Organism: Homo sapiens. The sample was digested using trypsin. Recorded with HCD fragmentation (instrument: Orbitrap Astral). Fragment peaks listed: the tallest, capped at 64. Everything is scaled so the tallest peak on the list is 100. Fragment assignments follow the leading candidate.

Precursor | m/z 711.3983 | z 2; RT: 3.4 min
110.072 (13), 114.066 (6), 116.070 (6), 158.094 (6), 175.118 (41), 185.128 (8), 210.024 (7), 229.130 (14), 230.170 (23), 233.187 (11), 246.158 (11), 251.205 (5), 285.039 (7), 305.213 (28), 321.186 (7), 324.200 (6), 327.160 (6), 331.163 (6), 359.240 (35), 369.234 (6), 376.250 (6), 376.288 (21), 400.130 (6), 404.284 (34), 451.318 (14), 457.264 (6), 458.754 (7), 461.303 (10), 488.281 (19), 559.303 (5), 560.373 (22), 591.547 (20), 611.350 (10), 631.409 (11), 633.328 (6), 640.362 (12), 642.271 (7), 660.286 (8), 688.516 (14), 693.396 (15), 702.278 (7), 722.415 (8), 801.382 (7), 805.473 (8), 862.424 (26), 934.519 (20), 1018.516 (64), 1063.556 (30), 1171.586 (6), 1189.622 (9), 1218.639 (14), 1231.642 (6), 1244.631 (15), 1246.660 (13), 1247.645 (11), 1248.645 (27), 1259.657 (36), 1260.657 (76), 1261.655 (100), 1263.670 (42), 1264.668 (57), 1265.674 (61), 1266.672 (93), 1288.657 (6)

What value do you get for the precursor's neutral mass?
Mass (neutral) 1420.782 Da, computed as (m/z − 1.00728) × 2.

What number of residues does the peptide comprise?
It contains 11 residues.

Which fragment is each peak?
175.118 = y1 +R, 246.158 = y2 +A, 359.240 = y3 +L, 488.281 = y4 +E, 862.424 = y8, 1018.516 = y10 +GV, 404.284 = b1 +(tmtpro)-V, 461.303 = b2 +G, 560.373 = b3 +V, 631.409 = b4 +A, 805.473 = b6 +SS, 934.519 = b7 +E, 1063.556 = b8 +E, 158.094 = y1-NH3, 229.130 = y2-NH3, 376.288 = a1, 305.213 = intact tag

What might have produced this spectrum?
(tmtpro)-VGVASSEELAR
Assignment confidence: confident
Alternative assignments: none

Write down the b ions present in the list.
b1, b2, b3, b4, b6, b7 and b8.

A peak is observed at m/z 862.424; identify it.
m/z 862.424 is due to y8, that is, the last 8 residues (ASSEELAR), charge 1+.

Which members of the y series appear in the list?
y1, y2, y3, y4, y8 and y10.